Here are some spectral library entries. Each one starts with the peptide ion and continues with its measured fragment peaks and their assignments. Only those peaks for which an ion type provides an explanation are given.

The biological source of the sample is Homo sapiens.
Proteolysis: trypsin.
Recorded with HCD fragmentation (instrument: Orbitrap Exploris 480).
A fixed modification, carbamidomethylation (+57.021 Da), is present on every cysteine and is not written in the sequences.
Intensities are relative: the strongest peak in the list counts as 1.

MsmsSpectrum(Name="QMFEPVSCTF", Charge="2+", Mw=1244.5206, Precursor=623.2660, data=[(120.080, 1.00, "imm(F)"), (133.043, 0.16, "imm(C(cam))"), (166.086, 0.59, "y1"), (169.133, 0.26, "int. PV-CO"), (197.128, 0.18, "int. PV"), (232.111, 0.11, "a2"), (234.091, 0.06, "int. CT-CO"), (242.096, 0.08, "b2-H2O"), (248.069, 0.16, "int. SC"), (249.123, 0.28, "y2-H2O"), (260.106, 0.17, "b2"), (262.086, 0.10, "int. CT"), (266.151, 0.05, "int. PVS-H2O"), (267.132, 0.52, "y2"), (277.118, 0.28, "int. FE"), (284.159, 0.21, "int. PVS"), (349.116, 0.11, "int. SCT"), (374.170, 0.10, "int. FEP"), (389.164, 0.08, "b3-H2O"), (390.145, 0.20, "b3-NH3"), (407.171, 0.15, "b3"), (427.167, 0.08, "y3"), (518.203, 0.28, "b4-H2O"), (519.196, 0.13, "b4-NH3"), (536.215, 0.39, "b4"), (615.260, 0.06, "b5-H2O"), (616.247, 0.06, "b5-NH3"), (633.269, 0.31, "b5"), (710.311, 0.18, "y6"), (714.325, 0.12, "b6-H2O"), (732.337, 0.24, "b6"), (801.352, 0.13, "b7-H2O"), (802.345, 0.07, "b7-NH3"), (819.367, 0.06, "b7"), (979.394, 0.05, "b8")])
Confidence: very strong

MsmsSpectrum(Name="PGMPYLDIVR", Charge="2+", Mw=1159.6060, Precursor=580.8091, data=[(127.087, 0.04, "a2"), (136.076, 0.03, "imm(Y)"), (155.081, 0.59, "b2"), (175.119, 0.03, "y1"), (213.160, 0.01, "int. IV"), (233.128, 0.03, "int. PY-CO"), (258.127, 0.06, "a3"), (261.122, 0.03, "int. PY"), (286.121, 0.16, "b3"), (383.173, 0.01, "b4"), (387.272, 0.06, "y3"), (438.252, 0.18, "y7++"), (489.235, 0.03, "int. PYLD"), (502.297, 0.04, "y4"), (503.771, 0.05, "y8++"), (615.382, 0.09, "y5"), (659.318, 0.01, "b6"), (778.444, 0.12, "y6"), (858.468, 0.01, "y7-NH3"), (875.497, 1.00, "y7"), (1006.538, 0.07, "y8"), (1063.556, 0.21, "y9")])
Confidence: very strong

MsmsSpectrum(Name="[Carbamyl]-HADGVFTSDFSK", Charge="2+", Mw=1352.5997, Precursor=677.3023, data=[(110.071, 0.68, "imm(H)"), (120.080, 0.24, "imm(F)"), (129.102, 0.17, "y1-H2O"), (130.086, 0.11, "y1-NH3"), (147.112, 0.23, "y1"), (153.076, 0.57, "a1"), (181.071, 0.70, "b1"), (216.133, 0.11, "y2-H2O"), (234.144, 0.36, "y2"), (252.107, 0.36, "b2"), (381.211, 0.35, "y3"), (424.157, 0.13, "b4"), (451.181, 0.08, "int. FTSD"), (478.202, 0.46, "b9-H2O++"), (496.237, 0.12, "y4"), (523.220, 0.15, "b5"), (583.267, 0.23, "y5"), (668.790, 0.65, "parent-NH3++"), (684.314, 0.40, "y6"), (831.384, 1.00, "y7"), (973.403, 0.07, "b9"), (987.473, 0.60, "y9"), (1102.500, 0.72, "y10"), (1173.535, 0.77, "y11")])
Confidence: strong

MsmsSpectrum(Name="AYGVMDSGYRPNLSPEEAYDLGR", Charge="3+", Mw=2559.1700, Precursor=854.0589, data=[(136.075, 0.19, "imm(Y)"), (207.112, 0.43, "a2"), (221.090, 0.04, "int. YG"), (235.107, 0.21, "b2"), (292.128, 0.36, "b3"), (320.159, 0.03, "int. YGV"), (345.223, 0.14, "y3"), (363.203, 0.20, "a4"), (391.197, 0.08, "b4"), (522.235, 0.03, "b5"), (525.247, 0.14, "y9++"), (694.356, 0.05, "y6"), (808.919, 0.03, "y14++"), (823.396, 0.06, "y7"), (918.949, 0.08, "y16++"), (919.450, 0.10, "y16++ isotope"), (962.457, 0.34, "y17++"), (1011.474, 0.04, "y18-NH3++"), (1019.979, 0.44, "y18++"), (1049.490, 0.18, "y9"), (1076.493, 0.05, "y19-H2O++"), (1085.501, 1.00, "y19++"), (1135.034, 0.13, "y20++"), (1136.511, 0.07, "y10"), (1163.546, 0.54, "y21++"), (1511.695, 0.06, "b14")])
Confidence: very strong

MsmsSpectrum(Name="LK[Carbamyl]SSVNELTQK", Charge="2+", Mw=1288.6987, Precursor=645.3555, data=[(129.102, 0.13, "y1-H2O"), (147.113, 0.06, "y1"), (268.165, 0.15, "b2-NH3"), (275.171, 0.04, "y2"), (285.193, 0.20, "b2"), (355.194, 0.03, "b3-NH3"), (372.225, 0.06, "b3"), (376.219, 0.11, "y3"), (489.305, 0.07, "y4"), (580.302, 0.03, "y10-NH3++"), (588.812, 0.04, "y10++"), (618.345, 0.05, "y5"), (636.835, 0.05, "parent-NH3++"), (732.386, 0.20, "y6"), (831.458, 0.08, "y7"), (918.492, 0.22, "y8"), (987.504, 0.03, "y9-H2O"), (1005.520, 1.00, "y9"), (1159.594, 0.06, "y10-NH3")])
Confidence: strong